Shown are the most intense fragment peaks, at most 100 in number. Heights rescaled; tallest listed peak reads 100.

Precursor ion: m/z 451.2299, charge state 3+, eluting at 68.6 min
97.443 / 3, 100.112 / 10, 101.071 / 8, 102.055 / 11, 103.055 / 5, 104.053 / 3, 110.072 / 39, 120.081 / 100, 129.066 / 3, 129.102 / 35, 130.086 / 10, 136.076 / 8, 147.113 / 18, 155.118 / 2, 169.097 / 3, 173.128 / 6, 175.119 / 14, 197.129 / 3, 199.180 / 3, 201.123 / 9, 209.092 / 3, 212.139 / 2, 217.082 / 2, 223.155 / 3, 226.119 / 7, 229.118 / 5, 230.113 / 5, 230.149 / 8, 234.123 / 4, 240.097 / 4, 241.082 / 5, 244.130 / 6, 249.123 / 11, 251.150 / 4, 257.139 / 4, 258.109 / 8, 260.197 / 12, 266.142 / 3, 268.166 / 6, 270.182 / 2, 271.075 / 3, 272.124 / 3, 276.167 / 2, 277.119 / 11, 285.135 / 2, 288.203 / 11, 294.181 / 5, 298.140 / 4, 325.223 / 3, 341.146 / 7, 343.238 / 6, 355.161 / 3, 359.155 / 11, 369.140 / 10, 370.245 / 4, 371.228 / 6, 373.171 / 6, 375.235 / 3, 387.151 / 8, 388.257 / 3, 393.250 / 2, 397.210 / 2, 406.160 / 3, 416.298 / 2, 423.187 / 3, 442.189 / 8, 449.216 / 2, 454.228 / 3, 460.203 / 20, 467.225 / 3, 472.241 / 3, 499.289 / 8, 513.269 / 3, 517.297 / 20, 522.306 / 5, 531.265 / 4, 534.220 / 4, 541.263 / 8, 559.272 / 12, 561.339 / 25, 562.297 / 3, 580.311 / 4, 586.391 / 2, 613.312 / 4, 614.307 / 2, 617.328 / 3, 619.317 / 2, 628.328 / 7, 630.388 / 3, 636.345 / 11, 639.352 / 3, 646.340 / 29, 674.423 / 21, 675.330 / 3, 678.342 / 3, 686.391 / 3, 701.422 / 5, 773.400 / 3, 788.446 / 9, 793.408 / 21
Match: N[Deamidated]KDTVFEEQIK
Certainty: near certain, 98%
Modifications: deamidation on N1; Molecular formula: C59H94N14O22; Monoisotopic mass: 1350.6667 Da; Precursor error: +0.9 ppm; Matched intensity: 50%; Cleavages seen: 9 of 10; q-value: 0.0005; Precursor neutral mass: 1350.668 Da; Order taken from the database: N1-K2
Assignments: immonium Q (101.071), immonium E (102.055), immonium F (120.081), y1-H2O (129.102), y1-NH3 (130.086), y1 (147.113), b2-H2O (226.119), b2 (244.130), y2 (260.197), b3-H2O (341.146), b3 (359.155), internal-EEQ-H2O (369.140), y3-H2O (370.245), y3-NH3 (371.228), internal-EEQ (387.151), y3 (388.257), y6 2+ (397.210), internal-FEE (406.160), b4-H2O (442.189), b4 (460.203), y4-H2O (499.289), y4 (517.297), internal-FEEQ (534.220), b5-H2O (541.263), b5 (559.272), y5-H2O (628.328), y5 (646.340), y6 (793.408)

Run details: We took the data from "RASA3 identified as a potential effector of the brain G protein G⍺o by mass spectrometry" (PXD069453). The specimen is from Mus musculus. Sample details: material: whole brain lysate immunoprecipitate; treatment: anti-Gαo IP, GTPγS; dose: 100 µM nucleotide; extract: gel plug in-gel tryptic digest. Peptides were generated by digestion with trypsin. Acquisition: HCD on Q Exactive Plus.